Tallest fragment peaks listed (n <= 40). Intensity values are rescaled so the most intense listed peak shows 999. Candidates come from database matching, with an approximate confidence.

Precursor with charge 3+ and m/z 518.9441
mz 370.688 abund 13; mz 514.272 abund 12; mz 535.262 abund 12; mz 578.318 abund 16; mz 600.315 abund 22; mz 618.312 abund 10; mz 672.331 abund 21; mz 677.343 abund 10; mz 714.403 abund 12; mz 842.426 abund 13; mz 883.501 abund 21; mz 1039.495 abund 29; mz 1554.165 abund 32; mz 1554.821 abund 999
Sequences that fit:
* RNEK[Lactyl]IAVHC[Carbamidomethyl]TVR	0.40
* something unlisted	0.60
Precursor neutral mass: 1553.810 Da
Peak labels: 535.26 [y4], 578.32 [y9++], 600.32 [b4], 672.33 [y5], 842.43 [y7], 883.50 [b7], 1554.82 [p]

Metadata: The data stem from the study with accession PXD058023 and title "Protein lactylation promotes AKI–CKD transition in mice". The origin of the sample is Mus musculus. Sample details: material: kidney. Protein digestion was performed with trypsin. For these measurements the instrument was timsTOF Pro. Note that fragments of known charge are reported as if singly charged.